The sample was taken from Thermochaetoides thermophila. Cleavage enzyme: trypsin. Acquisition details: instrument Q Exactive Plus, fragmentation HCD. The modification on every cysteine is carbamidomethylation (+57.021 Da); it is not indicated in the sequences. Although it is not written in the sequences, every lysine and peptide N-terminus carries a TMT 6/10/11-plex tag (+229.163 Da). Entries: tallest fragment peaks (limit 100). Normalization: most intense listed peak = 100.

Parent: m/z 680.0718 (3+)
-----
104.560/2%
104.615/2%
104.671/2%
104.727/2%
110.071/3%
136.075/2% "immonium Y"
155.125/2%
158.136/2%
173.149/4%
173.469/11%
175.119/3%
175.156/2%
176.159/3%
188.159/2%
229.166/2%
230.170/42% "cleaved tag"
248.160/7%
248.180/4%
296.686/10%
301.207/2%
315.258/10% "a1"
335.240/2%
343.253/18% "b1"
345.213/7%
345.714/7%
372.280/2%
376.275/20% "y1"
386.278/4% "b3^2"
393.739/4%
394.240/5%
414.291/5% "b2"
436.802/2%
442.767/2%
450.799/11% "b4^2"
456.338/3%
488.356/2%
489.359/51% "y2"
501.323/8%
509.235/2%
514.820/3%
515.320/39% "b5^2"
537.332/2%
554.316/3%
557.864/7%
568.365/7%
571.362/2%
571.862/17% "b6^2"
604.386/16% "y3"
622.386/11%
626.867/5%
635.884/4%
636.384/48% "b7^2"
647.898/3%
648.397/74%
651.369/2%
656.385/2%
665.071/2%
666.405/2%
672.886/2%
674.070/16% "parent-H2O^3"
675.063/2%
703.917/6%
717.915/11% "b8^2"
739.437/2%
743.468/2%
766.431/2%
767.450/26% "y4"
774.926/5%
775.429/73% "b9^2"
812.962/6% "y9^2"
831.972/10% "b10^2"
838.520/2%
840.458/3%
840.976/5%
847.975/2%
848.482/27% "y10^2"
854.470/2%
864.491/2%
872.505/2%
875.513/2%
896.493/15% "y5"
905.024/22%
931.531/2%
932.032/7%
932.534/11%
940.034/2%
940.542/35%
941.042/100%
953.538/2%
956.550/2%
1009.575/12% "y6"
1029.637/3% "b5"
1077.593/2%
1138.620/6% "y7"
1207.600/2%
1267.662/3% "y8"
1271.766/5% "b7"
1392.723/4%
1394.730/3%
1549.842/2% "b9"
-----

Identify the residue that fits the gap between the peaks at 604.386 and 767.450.
Subtraction gives 163.064, which matches the residue mass of tyrosine (Y) (163.063).

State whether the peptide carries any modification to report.
The answer is no.

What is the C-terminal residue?
Lysine, symbol K.

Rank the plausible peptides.
IAKEELEYDLK (prob. 0.99)